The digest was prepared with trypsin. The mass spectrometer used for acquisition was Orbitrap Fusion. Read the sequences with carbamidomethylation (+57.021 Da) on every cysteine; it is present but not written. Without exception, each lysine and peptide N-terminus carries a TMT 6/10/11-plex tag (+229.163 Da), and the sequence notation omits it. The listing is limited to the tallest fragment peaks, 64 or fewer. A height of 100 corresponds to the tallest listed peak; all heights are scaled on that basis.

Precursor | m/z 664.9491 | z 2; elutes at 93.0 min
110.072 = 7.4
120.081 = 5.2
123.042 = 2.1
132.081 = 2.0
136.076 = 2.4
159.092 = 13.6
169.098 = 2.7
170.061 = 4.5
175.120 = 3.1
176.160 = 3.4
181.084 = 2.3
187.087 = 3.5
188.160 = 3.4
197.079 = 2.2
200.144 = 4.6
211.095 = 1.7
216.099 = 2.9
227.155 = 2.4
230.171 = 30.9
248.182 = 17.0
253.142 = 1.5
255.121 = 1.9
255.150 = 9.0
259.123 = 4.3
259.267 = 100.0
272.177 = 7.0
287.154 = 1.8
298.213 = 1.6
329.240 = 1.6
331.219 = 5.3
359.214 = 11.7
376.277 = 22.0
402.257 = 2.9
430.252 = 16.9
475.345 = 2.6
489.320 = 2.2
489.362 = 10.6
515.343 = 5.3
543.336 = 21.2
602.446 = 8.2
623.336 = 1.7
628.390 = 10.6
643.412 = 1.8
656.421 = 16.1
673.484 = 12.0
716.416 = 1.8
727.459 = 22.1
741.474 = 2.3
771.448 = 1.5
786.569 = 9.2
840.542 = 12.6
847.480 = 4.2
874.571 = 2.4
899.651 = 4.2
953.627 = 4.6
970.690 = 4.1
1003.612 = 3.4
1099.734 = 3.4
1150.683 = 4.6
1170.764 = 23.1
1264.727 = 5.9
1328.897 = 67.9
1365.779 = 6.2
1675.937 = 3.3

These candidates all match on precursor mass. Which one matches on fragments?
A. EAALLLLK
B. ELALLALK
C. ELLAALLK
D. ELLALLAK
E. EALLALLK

EALLALLK (E). Matches among the b and y ions: 10 for A, 10 for B, 10 for C, 6 for D and 14 for E.

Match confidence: high
Identified fragments:
230.171	intact tag
298.213	internal-ALL
331.219	a1+
359.214	b1+
376.277	y1+
402.257	a2+
430.252	b2+
489.362	y2+
515.343	a3+
543.336	b3+
602.446	y3+
656.421	b4+
673.484	y4+
727.459	b5+
786.569	y5+
840.542	b6+
899.651	y6+
953.627	b7+
970.690	y7+
1328.897	p+